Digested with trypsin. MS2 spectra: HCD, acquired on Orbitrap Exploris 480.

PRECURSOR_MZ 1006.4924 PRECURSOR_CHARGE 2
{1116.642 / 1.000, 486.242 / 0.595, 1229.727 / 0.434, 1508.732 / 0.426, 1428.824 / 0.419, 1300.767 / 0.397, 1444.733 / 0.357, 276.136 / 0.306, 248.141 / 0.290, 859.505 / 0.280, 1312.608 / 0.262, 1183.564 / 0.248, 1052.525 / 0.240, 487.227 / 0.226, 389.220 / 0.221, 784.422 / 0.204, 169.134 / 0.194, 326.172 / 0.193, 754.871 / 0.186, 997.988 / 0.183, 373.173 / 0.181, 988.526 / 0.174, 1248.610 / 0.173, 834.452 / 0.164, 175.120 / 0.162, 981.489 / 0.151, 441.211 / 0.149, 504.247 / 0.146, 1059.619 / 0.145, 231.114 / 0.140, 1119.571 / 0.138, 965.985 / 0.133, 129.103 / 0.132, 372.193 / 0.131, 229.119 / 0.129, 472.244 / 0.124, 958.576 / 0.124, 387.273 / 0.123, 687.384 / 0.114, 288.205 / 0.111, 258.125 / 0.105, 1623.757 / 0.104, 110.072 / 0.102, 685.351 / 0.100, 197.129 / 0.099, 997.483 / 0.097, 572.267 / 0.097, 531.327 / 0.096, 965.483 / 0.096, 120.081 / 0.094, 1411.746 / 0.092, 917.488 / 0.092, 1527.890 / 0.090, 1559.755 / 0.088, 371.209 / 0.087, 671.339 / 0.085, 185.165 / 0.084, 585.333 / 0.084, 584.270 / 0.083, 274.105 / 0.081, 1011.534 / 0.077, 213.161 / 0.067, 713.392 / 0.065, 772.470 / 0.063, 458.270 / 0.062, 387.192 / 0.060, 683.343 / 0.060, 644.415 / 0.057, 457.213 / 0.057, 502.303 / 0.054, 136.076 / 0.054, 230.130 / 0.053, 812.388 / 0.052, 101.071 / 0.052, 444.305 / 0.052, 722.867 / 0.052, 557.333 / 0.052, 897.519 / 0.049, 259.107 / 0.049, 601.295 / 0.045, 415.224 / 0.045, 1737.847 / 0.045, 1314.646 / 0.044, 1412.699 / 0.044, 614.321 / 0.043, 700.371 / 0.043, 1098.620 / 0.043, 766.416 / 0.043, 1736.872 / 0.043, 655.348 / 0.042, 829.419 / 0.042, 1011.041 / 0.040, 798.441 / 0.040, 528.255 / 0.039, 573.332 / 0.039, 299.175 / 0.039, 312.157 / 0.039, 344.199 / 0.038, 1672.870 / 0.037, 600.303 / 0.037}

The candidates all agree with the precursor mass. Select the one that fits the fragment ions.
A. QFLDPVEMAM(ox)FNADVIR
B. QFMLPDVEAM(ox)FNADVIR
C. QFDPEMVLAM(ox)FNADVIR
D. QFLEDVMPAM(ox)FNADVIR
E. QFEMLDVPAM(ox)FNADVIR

QFLDPVEMAM(ox)FNADVIR, labeled A.

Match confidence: 99%
Peak assignments:
mz,ion
486.242,b4-H2O
1508.732,y13
1444.733,y13-CH4SO
276.136,b2
248.141,a2
1312.608,y11
1183.564,y10
1052.525,y9
487.227,b4-NH3
389.220,b3
326.172,internal-LDP
754.871,y13^2
997.988,precursor-NH3^2
988.526,y9-CH4SO
1248.610,y11-CH4SO
834.452,y7
175.120,y1
981.489,y8
504.247,b4
1119.571,y10-CH4SO
372.193,b3-NH3
387.273,y3
687.384,y6
288.205,y2
258.125,b2-H2O
1623.757,y14
997.483,precursor-H2O^2
120.081,imm F
917.488,y8-CH4SO
1559.755,y14-CH4SO
371.209,b3-H2O
584.270,b5-NH3
683.343,b6-NH3
457.213,internal-PVEM
502.303,y4
812.388,y14^2
101.071,a1
722.867,y13-CH4SO^2
259.107,b2-NH3
601.295,b5
700.371,b6
829.419,b7
528.255,internal-PVEMA
573.332,y5
312.157,internal-DPV
Probably co-isolated: IVSDAVQAIGTVSQLSGVLR, charge 2, m/z 1007.08; its peaks: b2 213.161, b4 415.224, y5 531.327, y6 644.415, b7 713.392, y7 772.470, b8 784.422, y8 859.505, y9 958.576, y10 1059.619, y11 1116.642, y12 1229.727, y13 1300.767, y14 1428.824, y15 1527.890